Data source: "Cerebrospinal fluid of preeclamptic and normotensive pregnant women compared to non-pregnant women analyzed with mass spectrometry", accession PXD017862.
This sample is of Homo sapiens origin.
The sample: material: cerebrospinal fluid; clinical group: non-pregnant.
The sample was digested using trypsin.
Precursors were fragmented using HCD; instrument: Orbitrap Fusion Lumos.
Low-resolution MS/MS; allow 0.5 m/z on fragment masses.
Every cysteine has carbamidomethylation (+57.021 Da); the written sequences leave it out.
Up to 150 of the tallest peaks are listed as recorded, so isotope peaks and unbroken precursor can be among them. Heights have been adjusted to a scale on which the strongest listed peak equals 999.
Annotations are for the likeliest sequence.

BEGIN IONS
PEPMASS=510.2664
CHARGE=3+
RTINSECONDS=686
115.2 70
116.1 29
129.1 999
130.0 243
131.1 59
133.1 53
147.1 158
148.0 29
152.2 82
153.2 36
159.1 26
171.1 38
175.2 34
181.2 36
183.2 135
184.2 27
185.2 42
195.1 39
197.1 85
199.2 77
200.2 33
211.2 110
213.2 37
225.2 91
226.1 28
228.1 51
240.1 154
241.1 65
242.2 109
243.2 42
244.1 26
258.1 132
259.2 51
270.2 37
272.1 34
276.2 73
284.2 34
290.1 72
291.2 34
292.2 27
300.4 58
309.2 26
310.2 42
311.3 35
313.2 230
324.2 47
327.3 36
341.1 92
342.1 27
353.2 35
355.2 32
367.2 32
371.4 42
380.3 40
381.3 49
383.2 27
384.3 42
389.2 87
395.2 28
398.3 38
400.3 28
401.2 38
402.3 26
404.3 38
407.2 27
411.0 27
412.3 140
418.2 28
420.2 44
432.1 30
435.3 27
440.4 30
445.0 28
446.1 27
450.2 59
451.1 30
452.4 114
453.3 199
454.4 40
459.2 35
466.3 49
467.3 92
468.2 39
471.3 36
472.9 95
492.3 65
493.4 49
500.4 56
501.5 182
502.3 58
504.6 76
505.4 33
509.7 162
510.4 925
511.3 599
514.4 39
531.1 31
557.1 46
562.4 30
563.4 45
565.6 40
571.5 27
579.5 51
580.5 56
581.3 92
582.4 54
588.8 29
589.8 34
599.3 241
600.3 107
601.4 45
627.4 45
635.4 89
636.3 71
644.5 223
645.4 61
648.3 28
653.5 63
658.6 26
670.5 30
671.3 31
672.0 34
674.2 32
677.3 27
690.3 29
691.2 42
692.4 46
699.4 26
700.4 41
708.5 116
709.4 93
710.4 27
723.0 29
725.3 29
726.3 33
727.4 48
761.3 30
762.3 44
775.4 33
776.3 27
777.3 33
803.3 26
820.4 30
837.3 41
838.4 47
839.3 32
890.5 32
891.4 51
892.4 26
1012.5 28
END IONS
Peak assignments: 129.1 (y1-H2O); 147.1 (y1); 240.1 (b2-H2O); 412.3 (b7-H2O++); 258.1 (b2); 211.2 (b3++); 242.2 (y2-H2O); 635.4 (b11++); 389.2 (y3)
Peptide call: KEYTTAFGLEELK - strong, 95%
PTMs: none; Theoretical neutral mass: 1527.7821 Da; Precursor error: -3.1 ppm; Matched intensity: 18%; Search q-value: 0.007; Taxon: Homo sapiens